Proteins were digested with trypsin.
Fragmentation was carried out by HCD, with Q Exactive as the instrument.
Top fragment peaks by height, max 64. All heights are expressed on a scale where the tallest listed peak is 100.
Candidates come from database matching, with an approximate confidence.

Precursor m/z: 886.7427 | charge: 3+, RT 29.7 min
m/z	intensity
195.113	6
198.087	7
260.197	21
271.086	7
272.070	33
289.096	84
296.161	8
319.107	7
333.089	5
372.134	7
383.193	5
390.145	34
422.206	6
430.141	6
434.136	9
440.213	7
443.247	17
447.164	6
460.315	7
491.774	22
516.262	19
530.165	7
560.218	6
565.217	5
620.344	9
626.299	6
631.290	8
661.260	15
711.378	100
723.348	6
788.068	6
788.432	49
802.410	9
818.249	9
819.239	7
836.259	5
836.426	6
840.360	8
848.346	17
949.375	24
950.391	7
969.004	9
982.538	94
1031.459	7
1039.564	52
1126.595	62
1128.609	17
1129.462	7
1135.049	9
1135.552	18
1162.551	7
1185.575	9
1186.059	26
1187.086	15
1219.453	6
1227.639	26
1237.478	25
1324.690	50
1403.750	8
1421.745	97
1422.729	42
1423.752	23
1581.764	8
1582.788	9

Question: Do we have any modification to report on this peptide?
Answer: Yes, modified as follows: carbamidomethylation on C1, carbamidomethylation on C5, carbamidomethylation on C11 and carbamidomethylation on C21.

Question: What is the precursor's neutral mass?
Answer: 2657.206 Da. Working: subtract the proton mass 1.00728 from the m/z, then multiply by 3.

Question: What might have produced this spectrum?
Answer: C(cam)QTGC(cam)DGGLKC(cam)PPTSGPPPAC(cam)SIIK, 0.99

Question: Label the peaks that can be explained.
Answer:
y2: 260.197
y4: 460.315
y5: 620.344
y7: 788.432
y8^2: 443.247
y9: 982.538
y9^2: 491.774
y10: 1039.564
y11: 1126.595
y12: 1227.639
y13: 1324.690
y14: 1421.745
y14^2: 711.378
y15: 1581.764
y19^2: 969.004
y22^2: 1135.049
y23^2: 1185.575
b2: 289.096
b3: 390.145
b4: 447.164
b8: 836.259
b11: 1237.478
y14-H2O: 1403.750
b2-H2O: 271.086
b2-NH3: 272.070
b3-H2O: 372.134
b4-NH3: 430.141
b8-H2O: 818.249
b8-NH3: 819.239
int. PP: 195.113
int. PPT: 296.161
int. TGC(cam): 319.107
int. GC(cam)D: 333.089
int. PPTS: 383.193
int. TGC(cam)D: 434.136
int. PPTSG: 440.213
int. PPAC(cam)SI: 626.299
y22^2 iso1: 1135.552

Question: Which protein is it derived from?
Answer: LOW QUALITY PROTEIN: IgGFc-binding protein (LOC106577653, A0ABM3ECK6), residues 1438 to 1462 (not unique: other genes encoding it, 2).

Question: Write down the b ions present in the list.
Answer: b2, b3, b4, b8 and b11.

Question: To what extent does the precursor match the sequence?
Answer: Calculated m/z 886.7429 implies an error of -0.3 ppm.